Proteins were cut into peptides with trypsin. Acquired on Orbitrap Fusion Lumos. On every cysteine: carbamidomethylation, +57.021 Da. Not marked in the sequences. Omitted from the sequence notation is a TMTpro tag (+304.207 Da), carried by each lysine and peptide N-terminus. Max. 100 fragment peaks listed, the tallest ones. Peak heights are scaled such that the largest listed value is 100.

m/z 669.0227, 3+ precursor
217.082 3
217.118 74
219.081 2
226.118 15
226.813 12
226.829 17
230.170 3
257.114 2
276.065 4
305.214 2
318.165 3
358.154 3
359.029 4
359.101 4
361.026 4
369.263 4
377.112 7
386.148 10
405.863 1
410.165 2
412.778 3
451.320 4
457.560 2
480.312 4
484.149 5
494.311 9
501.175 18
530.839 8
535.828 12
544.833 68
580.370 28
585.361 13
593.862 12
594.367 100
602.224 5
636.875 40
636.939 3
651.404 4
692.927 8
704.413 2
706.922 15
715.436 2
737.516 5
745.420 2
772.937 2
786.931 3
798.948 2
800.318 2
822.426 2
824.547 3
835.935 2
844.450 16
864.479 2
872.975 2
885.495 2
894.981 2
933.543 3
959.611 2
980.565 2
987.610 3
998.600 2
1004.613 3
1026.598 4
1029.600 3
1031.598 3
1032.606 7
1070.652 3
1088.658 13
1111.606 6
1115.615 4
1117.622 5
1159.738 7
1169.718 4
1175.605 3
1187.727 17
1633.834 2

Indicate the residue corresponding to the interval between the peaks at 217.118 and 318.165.
The two peaks differ by 101.047; this matches threonine (T), residue mass 101.048.

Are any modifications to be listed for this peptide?
No modifications to list.

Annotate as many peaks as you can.
y2 +PT = 217.118, y3 +T = 318.165, b1 +K = 737.516, b1++ = 369.263, b2 +S = 824.547, b2++ = 412.778, b3 +Y = 987.610, b3++ = 494.311, b4 +T = 1088.658, b4++ = 544.833, b5 +V = 1187.727, b5++ = 594.367, b7++ +PQ = 706.922, b8++ +C = 786.931, b9++ +D = 844.450, b10++ +T = 894.981, y7-H2O = 800.318, b4-H2O = 1070.652, b4-H2O++ = 535.828, b5-H2O = 1169.718, b5-H2O++ = 585.361, b9-NH3++ = 835.935, a3 = 959.611, a5 = 1159.738, internal-DT = 217.082, internal-PQ = 226.118, internal-CD = 276.065, internal-CDT-H2O = 359.101, internal-CDT = 377.112, internal-PQC = 386.148, internal-PQCD = 501.175, internal-PQCDT = 602.224, tag ion = 305.214

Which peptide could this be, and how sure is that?
KSYTVPQCDTPT
Confidence in the match: confident
Alternatives: none found

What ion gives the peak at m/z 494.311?
m/z 494.311, ion b3++, the first 3 residues (KSY), charge 2+.

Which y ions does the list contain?
y2 and y3.

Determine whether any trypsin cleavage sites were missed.
1; cleavage was missed after K1.